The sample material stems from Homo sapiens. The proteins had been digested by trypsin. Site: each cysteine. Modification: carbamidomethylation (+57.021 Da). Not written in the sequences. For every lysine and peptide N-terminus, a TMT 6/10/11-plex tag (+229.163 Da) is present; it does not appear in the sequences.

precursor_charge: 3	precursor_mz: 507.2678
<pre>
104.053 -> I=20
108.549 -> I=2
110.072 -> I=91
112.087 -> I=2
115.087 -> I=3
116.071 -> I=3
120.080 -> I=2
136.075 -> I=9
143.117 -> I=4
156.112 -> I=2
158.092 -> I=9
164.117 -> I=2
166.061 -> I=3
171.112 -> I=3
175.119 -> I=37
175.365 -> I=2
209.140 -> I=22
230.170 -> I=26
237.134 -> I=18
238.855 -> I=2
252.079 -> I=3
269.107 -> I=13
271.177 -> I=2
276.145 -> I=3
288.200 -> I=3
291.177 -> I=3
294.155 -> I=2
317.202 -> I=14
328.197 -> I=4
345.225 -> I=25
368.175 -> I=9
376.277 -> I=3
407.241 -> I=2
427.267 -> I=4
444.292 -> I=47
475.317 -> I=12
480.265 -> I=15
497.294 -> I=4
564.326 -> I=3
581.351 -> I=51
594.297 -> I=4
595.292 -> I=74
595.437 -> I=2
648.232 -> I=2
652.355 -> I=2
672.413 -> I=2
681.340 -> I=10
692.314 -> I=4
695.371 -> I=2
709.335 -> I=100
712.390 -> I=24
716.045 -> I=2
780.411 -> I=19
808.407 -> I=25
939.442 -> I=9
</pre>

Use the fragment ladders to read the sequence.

The precursor has m/z 507.2678 and charge 3+, which gives a neutral mass of 1518.782 Da.

y-ion ladder, read starting at the C-terminus, from H2O plus a proton (19.018):
y1 175.119: +156.101 = R
y2 288.200: +113.081 = L/I
y3 345.225: +57.025 = G
y4 444.292: +99.067 = V
y5 581.351: +137.059 = H
y6 712.390: +131.039 = M
From the last y ion up to MH+: 807.40 = a stretch that the mass alone does not identify

With a proton (1.007) as the starting point, the b ladder from the N-terminus reads:
b1 317.202: +316.195 = S with the terminal +229.16
b2 480.265: +163.063 = Y
b3 595.292: +115.027 = D
b4 709.335: +114.043 = N
b5 808.407: +99.072 = V
b6 939.442: +131.035 = M

This spectrum was matched to SYDNVMHVGLR, which has a computed mass of 1518.782 Da. These steps cannot tell L from I.

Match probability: 99%
Fragment matches: 175.119 y1 | 288.200 y2 | 345.225 y3 | 444.292 y4 | 581.351 y5 | 291.177 y5^2 | 712.390 y6 | 317.202 b1 | 480.265 b2 | 595.292 b3 | 709.335 b4 | 808.407 b5 | 939.442 b6 | 158.092 y1-17 | 271.177 y2-17 | 328.197 y3-17 | 427.267 y4-17 | 564.326 y5-17 | 695.371 y6-17 | 692.314 b4-17 | 681.340 a4 | 780.411 a5 | 143.117 int. GL-28 | 171.112 int. GL | 209.140 int. HV-28 | 237.134 int. HV | 269.107 int. MH | 294.155 int. HVG | 368.175 int. VMH | 407.241 int. HVGL | 104.053 imm(M) | 110.072 imm(H) | 112.087 imm(R-17) | 136.075 imm(Y) | 230.170 intact tag